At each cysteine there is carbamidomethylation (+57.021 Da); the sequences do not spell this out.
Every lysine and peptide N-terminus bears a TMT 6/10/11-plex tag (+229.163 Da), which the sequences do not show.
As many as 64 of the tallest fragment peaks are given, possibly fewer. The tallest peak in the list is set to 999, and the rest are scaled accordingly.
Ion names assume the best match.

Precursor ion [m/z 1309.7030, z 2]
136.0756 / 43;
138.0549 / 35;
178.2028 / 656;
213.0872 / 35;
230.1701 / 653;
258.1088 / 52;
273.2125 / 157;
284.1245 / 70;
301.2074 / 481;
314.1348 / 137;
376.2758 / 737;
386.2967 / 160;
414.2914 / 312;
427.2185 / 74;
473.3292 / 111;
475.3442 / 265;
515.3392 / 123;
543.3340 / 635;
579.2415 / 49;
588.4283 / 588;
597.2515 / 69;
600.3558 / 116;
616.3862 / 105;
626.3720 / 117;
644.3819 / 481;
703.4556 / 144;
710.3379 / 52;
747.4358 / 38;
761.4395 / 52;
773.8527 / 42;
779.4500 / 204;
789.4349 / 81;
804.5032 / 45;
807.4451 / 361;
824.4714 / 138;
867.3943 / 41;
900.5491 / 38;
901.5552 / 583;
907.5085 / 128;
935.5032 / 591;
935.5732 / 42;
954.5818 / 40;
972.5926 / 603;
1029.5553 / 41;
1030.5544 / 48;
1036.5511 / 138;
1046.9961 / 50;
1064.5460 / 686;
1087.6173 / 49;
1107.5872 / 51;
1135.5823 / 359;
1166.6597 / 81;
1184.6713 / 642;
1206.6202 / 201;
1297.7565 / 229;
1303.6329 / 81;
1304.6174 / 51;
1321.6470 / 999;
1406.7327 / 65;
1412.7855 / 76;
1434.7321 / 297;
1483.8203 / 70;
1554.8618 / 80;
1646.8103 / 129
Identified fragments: {"y1 +K": 376.2758, "y2 +V": 475.3442, "y3 +L": 588.4283, "y4 +D": 703.4556, "y5 +T": 804.5032, "y6 +P": 901.5552, "y7 +A": 972.5926, "y8 +D": 1087.6173, "y9 +P": 1184.6713, "y10 +L": 1297.7565, "y11 +D": 1412.7855, "y12 +A": 1483.8203, "y13 +A": 1554.8618, "b1 +A": 301.2074, "b2 +I": 414.2914, "b3 +E": 543.3340, "b4 +T": 644.3819, "b5 +Y": 807.4451, "b6 +Q": 935.5032, "b7 +E": 1064.5460, "b8 +A": 1135.5823, "b9 +A": 1206.6202, "b10 +D": 1321.6470, "b11 +L": 1434.7321, "b13 +PD": 1646.8103, "y7-H2O": 954.5818, "y9-H2O": 1166.6597, "b4-H2O": 626.3720, "b5-H2O": 789.4349, "b10-H2O": 1303.6329, "b10-NH3": 1304.6174, "a1": 273.2125, "a2": 386.2967, "a3": 515.3392, "a4": 616.3862, "a5": 779.4500, "a6": 907.5085, "a7": 1036.5511, "a8": 1107.5872, "a11": 1406.7327, "PD internal": 213.0872, "QE internal": 258.1088, "PDA internal": 284.1245, "PTD internal": 314.1348, "PTDL internal": 427.2185, "PDAPTD internal": 597.2515, "immonium Y": 136.0756, "intact tag": 230.1701}
Match: AIETYQEAADLPDAPTDLVK, probability 99%
Modified residues: only the fixed ones | Error: +0.8 ppm | Explained intensity: 89% | Backbone bonds with an ion: 19 of 19 | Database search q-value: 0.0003 | Measured neutral mass: 2617.391 Da | Residues the ladder does not order: none

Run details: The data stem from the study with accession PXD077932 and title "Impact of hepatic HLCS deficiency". Organism: Mus musculus. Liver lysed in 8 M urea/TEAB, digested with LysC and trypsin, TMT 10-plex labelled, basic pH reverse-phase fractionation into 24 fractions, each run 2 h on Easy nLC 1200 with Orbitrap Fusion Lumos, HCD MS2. The sample: run type: fraction series; material: liver; genotype: Hlcs floxed; time: 24 h fasted; tmt mix: eGFP-injected control and iCre-injected Hlcs liver knockout; fraction: 16. Proteolytic enzyme: trypsin. Acquisition details: instrument Orbitrap Fusion Lumos, fragmentation HCD.